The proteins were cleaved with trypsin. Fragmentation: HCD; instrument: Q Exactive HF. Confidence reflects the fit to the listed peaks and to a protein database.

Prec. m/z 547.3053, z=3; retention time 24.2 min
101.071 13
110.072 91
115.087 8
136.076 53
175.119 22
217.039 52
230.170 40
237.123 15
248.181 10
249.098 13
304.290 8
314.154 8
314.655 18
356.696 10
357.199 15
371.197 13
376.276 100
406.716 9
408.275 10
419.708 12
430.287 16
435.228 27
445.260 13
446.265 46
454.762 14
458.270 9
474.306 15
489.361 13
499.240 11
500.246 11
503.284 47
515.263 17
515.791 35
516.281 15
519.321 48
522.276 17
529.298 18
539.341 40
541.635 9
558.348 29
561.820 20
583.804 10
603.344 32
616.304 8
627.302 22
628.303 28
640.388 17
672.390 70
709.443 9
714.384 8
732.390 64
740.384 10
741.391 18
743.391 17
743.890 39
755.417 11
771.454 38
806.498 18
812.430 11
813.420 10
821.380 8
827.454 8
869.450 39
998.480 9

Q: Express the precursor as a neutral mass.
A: The m/z less the proton mass (1.00728), all multiplied by 3, is 1638.894 Da.

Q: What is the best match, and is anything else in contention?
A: [TMT6plex]-SLQNVHEEVISR, probability 0.99

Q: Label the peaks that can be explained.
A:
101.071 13 imm. Q
110.072 91 imm. H
115.087 8 unknown
136.076 53 unknown
175.119 22 y1
217.039 52 unknown
230.170 40 tag ion
237.123 15 unknown
248.181 10 unknown
249.098 13 unknown
304.290 8 unknown
314.154 8 unknown
314.655 18 unknown
356.696 10 unknown
357.199 15 unknown
371.197 13 unknown
376.276 100 unknown
406.716 9 unknown
408.275 10 unknown
419.708 12 unknown
430.287 16 b2
435.228 27 y7++
445.260 13 unknown
446.265 46 unknown
454.762 14 b6++
458.270 9 unknown
474.306 15 y4
489.361 13 unknown
499.240 11 unknown
500.246 11 unknown
503.284 47 unknown
515.263 17 unknown
515.791 35 unknown
516.281 15 unknown
519.321 48 unknown
522.276 17 unknown
529.298 18 unknown
539.341 40 unknown
541.635 9 unknown
558.348 29 b3
561.820 20 unknown
583.804 10 b8++
603.344 32 y5
616.304 8 unknown
627.302 22 unknown
628.303 28 unknown
640.388 17 unknown
672.390 70 b4
709.443 9 unknown
714.384 8 y6-H2O
732.390 64 y6
740.384 10 unknown
741.391 18 unknown
743.391 17 unknown
743.890 39 unknown
755.417 11 unknown
771.454 38 b5
806.498 18 unknown
812.430 11 unknown
813.420 10 unknown
821.380 8 unknown
827.454 8 unknown
869.450 39 y7
998.480 9 unknown

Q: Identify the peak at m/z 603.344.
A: Ion y5 is the peak at m/z 603.344: the last 5 residues (EVISR), charge 1+.

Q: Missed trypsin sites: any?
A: It has none.